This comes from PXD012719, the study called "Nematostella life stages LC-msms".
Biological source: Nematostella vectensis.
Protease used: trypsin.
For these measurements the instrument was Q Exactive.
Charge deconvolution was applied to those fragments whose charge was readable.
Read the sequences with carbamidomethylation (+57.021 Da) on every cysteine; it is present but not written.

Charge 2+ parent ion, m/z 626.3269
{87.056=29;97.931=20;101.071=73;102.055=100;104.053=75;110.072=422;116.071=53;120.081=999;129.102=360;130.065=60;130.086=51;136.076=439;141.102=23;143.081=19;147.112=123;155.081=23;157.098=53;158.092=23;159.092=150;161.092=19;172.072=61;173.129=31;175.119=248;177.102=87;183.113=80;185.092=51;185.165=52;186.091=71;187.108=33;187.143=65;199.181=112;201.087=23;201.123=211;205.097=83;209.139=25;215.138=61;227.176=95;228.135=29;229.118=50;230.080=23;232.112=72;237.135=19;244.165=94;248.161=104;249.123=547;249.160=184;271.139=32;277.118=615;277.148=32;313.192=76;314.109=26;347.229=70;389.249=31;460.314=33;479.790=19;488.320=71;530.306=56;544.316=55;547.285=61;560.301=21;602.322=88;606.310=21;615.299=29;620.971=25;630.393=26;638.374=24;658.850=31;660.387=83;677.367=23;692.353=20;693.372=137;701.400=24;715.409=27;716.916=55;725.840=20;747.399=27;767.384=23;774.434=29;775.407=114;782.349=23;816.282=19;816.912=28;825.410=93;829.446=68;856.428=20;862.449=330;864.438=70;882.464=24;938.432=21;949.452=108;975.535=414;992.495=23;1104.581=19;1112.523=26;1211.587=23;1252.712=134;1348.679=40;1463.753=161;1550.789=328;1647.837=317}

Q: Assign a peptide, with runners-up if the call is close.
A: FELSDAELVTK (99%)

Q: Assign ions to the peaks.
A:
* 102.055 = Imm-E
* 120.081 = Imm-F
* 129.102 = y1-18
* 130.086 = y1-17
* 147.112 = y1
* 248.161 = y2
* 249.123 = a2
* 277.118 = b2
* 347.229 = y3
* 460.314 = y4
* 660.387 = y6
* 775.407 = y7
* 862.449 = y8
* 975.535 = y9
* 1104.581 = y10

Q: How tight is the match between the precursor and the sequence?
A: The expected m/z is 626.3270, making the error -0.1 ppm.

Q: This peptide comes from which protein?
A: N-acetylgalactosamine kinase (NEMVEDRAFT_v1g197607, A7RIH5), residues 297 to 307.

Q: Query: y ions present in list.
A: y1, y2, y3, y4, y6, y7, y8, y9 and y10.